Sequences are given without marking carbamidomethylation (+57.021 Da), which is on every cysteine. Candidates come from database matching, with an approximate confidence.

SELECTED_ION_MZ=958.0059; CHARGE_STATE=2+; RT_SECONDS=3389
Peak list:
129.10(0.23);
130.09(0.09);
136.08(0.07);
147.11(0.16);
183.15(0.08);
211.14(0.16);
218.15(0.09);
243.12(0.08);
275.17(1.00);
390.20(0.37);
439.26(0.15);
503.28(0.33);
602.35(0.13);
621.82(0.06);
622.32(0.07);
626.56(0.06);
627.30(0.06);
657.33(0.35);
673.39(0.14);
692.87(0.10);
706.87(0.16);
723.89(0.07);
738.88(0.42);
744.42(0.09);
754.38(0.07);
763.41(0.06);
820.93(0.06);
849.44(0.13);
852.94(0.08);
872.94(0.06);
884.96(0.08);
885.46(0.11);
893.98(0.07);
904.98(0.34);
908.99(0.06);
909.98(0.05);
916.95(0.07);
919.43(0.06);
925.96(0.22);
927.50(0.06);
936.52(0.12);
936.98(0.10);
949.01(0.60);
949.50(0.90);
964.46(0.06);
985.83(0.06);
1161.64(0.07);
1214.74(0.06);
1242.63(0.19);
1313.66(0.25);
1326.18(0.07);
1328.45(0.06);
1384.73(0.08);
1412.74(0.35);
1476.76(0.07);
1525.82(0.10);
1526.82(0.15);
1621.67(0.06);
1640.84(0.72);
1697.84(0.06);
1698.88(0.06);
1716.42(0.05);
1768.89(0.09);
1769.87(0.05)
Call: PLLDWERNFAAVLDGAK
Certainty: 99%
Modified residues: none; Chemical formula: C88H135N23O25; Monoisotopic mass: 1913.9999 Da; Share of listed intensity explained: 79%; Observed mass: 1913.997 Da
Interpreted peaks: 275.17 y3 | 949.50 p-NH3++ | 1640.84 b14 | 949.01 p-H2O++ | 738.88 y13++ | 390.20 y4 | 657.33 b11++ | 1412.74 b12 | 503.28 y5 | 1313.66 b11 | 129.10 y1-H2O | 1242.63 b10 | 147.11 y1 | 706.87 b12++ | 211.14 b2 | 439.26 b4 | 1526.82 b13 13C | 673.39 y7 | 849.44 b15++ | 602.35 y6 | 885.46 b16++ 13C | 1525.82 b13 | 1768.89 b16 | 218.15 y2 | 130.09 y1-NH3 | 744.42 y8 | 183.15 a2 | 852.94 y15++ | 1384.73 a12 | 884.96 b16++ | 1476.76 y13 | 1161.64 y11 | 754.38 b6 | 622.32 b10++ 13C | 820.93 b14++ | 763.41 b13++ | 621.82 b10++

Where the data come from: Recorded for this sample: run type: standard. Ion dissociation was performed by HCD. Sample: chemically synthesised peptides.